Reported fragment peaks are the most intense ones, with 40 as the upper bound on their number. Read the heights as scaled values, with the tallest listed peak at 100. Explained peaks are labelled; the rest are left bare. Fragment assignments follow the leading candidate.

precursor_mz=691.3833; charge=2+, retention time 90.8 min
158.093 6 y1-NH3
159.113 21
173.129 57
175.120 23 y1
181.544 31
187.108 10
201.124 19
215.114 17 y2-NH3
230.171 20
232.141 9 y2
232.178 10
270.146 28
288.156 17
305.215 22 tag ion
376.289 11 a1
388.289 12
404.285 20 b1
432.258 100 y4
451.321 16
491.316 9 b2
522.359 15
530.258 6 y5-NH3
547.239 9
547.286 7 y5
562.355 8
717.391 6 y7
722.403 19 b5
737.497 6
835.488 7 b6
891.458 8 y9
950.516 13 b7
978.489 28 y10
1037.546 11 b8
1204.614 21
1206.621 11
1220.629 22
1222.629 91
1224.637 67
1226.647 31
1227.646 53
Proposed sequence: (tmtpro)-VSSSGLDSLGR [0.99]
Modified residues: a TMTpro tag on the N-terminus | Formula: C51[13C]7H101N15[15N]2O21 | Theoretical neutral mass: 1380.7533 Da | Precursor mass error: -0.9 ppm | Backbone bonds with an ion: 9 of 10 | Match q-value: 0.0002

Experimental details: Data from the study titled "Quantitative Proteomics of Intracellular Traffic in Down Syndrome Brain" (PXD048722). Sampled organism(s): Mus musculus. The sample: strain: Ts65Dn x B6C3F1 offspring; material: cerebral cortex synaptic fraction; extract: Triton-insoluble synaptic fraction. Cleaved with trypsin. Note that the instrument was Orbitrap Fusion.